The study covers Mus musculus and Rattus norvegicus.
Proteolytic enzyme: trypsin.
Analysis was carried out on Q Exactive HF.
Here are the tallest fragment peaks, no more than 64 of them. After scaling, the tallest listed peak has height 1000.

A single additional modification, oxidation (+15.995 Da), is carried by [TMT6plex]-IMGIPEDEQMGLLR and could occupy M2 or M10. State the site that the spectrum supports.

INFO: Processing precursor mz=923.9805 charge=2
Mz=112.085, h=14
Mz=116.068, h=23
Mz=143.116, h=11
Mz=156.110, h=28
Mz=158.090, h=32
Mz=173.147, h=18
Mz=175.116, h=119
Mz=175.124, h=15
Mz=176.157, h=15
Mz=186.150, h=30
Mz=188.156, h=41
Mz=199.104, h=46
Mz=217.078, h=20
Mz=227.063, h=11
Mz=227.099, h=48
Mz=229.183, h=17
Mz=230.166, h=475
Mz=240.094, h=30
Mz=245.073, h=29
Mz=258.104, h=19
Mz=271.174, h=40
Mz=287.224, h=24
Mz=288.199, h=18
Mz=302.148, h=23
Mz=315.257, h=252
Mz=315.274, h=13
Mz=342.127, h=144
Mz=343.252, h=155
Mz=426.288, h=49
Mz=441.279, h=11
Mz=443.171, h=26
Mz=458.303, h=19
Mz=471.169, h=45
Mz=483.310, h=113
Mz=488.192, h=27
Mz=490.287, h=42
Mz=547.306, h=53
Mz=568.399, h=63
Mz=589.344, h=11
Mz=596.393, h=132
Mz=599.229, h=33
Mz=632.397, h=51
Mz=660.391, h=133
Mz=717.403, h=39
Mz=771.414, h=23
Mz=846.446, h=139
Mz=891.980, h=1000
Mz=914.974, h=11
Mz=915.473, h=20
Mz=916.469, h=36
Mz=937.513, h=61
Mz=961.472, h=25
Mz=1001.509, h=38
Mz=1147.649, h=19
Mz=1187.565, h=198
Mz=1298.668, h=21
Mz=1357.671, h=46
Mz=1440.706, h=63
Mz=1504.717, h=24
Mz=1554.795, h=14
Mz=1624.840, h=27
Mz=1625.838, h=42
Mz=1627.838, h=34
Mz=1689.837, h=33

Compatible with b4 at 660.391, y7 at 846.446 and y10 at 1187.565: M2. Not compatible: M10. The peptide is [TMT6plex]-IM[Oxidation]GIPEDEQMGLLR, with the modification on M2.

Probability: 0.99
Ions assigned:
y1 175.116
y2 288.199
y4 458.303
y5 589.344
y6 717.403
y7 846.446
y8 961.472
y10 1187.565
y12 1357.671
y13 1504.717
b1 343.252
b2 490.287
b3 547.306
b4 660.391
b7 1001.509
y1-NH3 158.090
y2-NH3 271.174
y4-NH3 441.279
y13-CH4SO 1440.706
b2-CH4SO 426.288
b3-CH4SO 483.310
b4-CH4SO 596.393
b7-CH4SO 937.513
a1 315.257
a4 632.397
p-CH4SO²⁺ 891.980
p-H2O²⁺ 914.974
p-NH3²⁺ 915.473
internal-PED 342.127
internal-PEDE 471.169
internal-PEDEQ 599.229
Imm-R-NH3 112.085